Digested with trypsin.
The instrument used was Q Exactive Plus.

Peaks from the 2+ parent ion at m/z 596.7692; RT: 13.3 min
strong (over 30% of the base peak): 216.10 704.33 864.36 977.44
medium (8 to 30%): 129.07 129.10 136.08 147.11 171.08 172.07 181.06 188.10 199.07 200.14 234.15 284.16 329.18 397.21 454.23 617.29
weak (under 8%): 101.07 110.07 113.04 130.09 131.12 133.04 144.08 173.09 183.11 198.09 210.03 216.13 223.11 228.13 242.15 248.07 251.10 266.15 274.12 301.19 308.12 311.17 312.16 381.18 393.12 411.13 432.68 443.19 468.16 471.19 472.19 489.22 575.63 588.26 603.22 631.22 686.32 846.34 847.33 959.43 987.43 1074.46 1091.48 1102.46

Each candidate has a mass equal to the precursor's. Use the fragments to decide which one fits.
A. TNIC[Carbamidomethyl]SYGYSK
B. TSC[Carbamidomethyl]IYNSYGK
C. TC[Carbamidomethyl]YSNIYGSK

Answer: A

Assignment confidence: 99%
Ions assigned:
- y1, 147.11
- y2, 234.15
- y3, 397.21
- y4, 454.23
- y5, 617.29
- y6, 704.33
- y7, 864.36
- y7(2+), 432.68
- y8, 977.44
- y9, 1091.48
- b2, 216.10
- b3, 329.18
- y1-H2O, 129.10
- y1-NH3, 130.09
- y2-H2O, 216.13
- y6-H2O, 686.32
- y7-H2O, 846.34
- y7-NH3, 847.33
- y8-H2O, 959.43
- y9-NH3, 1074.46
- b2-H2O, 198.09
- b2-NH3, 199.07
- b3-H2O, 311.17
- b3-NH3, 312.16
- b4-NH3, 472.19
- a2, 188.10
- a3, 301.19
- prec-NH3(2+), 588.26
- int. NI-CO, 200.14
- int. SY-CO, 223.11
- int. NI, 228.13
- int. C[Carbamidomethyl]S, 248.07
- int. SY, 251.10
- int. IC[Carbamidomethyl], 274.12
- int. SYG, 308.12
- int. C[Carbamidomethyl]SY-H2O, 393.12
- int. C[Carbamidomethyl]SY, 411.13
- int. C[Carbamidomethyl]SYG, 468.16
- int. SYGY, 471.19
- imm. C(cam), 133.04
- imm. Y, 136.08